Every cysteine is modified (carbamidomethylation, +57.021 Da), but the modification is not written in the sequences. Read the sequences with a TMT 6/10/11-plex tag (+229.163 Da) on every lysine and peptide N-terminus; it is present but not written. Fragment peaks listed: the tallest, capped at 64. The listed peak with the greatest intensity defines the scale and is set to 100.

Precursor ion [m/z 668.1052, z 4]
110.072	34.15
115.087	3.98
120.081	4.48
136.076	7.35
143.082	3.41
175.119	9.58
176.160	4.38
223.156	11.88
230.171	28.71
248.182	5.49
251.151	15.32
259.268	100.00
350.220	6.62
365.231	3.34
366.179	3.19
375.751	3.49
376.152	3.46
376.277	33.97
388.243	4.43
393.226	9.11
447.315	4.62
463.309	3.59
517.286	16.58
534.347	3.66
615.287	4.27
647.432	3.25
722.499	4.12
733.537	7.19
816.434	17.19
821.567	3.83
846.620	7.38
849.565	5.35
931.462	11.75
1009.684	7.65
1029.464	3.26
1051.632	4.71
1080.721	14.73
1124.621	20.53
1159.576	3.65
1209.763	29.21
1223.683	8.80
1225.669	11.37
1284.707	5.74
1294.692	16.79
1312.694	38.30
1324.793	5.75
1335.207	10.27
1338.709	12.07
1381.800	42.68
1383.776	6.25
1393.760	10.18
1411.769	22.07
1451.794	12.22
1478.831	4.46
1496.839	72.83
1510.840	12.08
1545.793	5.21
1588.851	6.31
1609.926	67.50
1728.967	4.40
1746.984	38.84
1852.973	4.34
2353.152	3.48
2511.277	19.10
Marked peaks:
imm(Y): 136.08
y1: 175.12
whole tag: 230.17
b2^2: 375.75
y3: 388.24
y4: 517.29
y5-NH3: 615.29
a2: 722.50
y7: 816.43
a3: 821.57
b3: 849.57
y8: 931.46
y9-NH3: 1029.46
b5: 1124.62
y10: 1159.58
b6: 1225.67
a7: 1284.71
b7-H2O: 1294.69
b7: 1312.69
precursor^2: 1335.21
a8: 1383.78
b8-H2O: 1393.76
b8: 1411.77
b9: 1510.84
y14: 1545.79
Proposed peptide: KYVCDTSVVLN[+0.9840]DALDEGRR
Reliability: almost certain
Monoisotopic mass: 2668.3896 Da
Precursor error: +0.8 ppm
Cleavages seen: 12 of 18
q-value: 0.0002
Protein: Adenylosuccinate synthetase (purA, P29726)
Residues: 198-216
Measured neutral mass: 2668.392 Da

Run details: Origin (species): Bacillus subtilis PY79. Sample details: strain: PY79; material: mature spores; extract: high pH reversed-phase peptide fraction; fraction: 3. Protein digestion was performed with trypsin. The measurements were made on Orbitrap Fusion.